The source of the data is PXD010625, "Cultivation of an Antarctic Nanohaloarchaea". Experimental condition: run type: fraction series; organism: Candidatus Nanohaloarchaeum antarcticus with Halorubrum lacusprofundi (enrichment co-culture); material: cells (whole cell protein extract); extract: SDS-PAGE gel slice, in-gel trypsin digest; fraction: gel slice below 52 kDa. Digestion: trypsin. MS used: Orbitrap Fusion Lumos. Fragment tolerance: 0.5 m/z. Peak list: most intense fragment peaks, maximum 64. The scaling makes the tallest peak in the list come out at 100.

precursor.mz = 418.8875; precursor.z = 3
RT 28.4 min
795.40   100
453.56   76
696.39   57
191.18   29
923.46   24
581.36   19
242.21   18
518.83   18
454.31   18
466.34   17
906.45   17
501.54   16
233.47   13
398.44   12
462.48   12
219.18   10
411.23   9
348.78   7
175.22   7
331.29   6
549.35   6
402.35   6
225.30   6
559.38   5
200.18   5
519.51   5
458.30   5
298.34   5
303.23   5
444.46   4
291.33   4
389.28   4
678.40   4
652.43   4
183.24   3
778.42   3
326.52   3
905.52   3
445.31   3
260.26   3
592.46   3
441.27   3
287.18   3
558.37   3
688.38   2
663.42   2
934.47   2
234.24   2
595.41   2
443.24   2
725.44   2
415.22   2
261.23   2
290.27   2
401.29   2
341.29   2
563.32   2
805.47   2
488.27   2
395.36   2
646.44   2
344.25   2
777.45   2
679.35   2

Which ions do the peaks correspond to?
y1: 175.22
y2: 303.23
y3: 466.34
y4: 581.36
y5: 696.39
y5^2: 348.78
y6: 795.40
y6^2: 398.44
y7: 923.46
y7^2: 462.48
y8^2: 518.83
y9^2: 592.46
b2: 219.18
b5: 559.38
y5-H2O: 678.40
y6-NH3: 778.42
y7-H2O: 905.52
y7-NH3: 906.45
y7-H2O^2: 453.56
b4-NH3: 443.24
b8-H2O: 934.47
a2: 191.18
y5-H2O 13C: 679.35

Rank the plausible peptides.
AFLQVDDYKR
ID confidence: 99%

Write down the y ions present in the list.
y1, y2, y3, y4, y5, y6, y7, y8 and y9.

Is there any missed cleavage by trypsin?
The count is 1, after K9.